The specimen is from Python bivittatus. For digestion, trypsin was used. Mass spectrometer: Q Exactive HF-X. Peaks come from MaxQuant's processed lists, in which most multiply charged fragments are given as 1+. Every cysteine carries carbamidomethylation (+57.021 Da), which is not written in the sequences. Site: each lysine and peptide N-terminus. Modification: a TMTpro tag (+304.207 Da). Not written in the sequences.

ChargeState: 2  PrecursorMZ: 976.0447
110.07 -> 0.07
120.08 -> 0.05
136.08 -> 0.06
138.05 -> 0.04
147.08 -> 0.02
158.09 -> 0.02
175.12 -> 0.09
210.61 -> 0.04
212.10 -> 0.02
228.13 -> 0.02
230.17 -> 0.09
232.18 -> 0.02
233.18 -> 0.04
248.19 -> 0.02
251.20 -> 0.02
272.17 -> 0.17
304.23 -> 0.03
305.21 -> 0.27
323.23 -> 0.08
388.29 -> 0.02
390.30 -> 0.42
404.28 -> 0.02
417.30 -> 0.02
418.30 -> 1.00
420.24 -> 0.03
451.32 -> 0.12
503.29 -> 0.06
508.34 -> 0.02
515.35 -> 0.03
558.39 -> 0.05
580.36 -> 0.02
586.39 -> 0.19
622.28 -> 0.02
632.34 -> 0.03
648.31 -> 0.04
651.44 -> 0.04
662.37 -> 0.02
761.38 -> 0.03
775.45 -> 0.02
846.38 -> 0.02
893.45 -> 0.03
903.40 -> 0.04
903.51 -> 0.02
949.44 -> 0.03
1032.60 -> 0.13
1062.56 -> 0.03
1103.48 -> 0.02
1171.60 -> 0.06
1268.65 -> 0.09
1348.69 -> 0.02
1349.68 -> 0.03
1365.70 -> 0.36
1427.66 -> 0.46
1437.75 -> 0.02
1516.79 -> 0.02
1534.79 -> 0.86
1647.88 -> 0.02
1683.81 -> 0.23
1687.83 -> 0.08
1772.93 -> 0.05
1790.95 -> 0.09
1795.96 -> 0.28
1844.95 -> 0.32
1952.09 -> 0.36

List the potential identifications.
LPAPPPLAEEEGLASR (very strong, 99%)

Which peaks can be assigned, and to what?
158.09 -> y1-NH3, 175.12 -> y1, 305.21 -> tag ion, 390.30 -> a1, 418.30 -> b1, 503.29 -> y5, 515.35 -> b2, 558.39 -> a3, 586.39 -> b3, 632.34 -> y6, 761.38 -> y7, 1171.60 -> y11, 1268.65 -> y12, 1365.70 -> y13

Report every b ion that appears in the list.
b1, b2 and b3.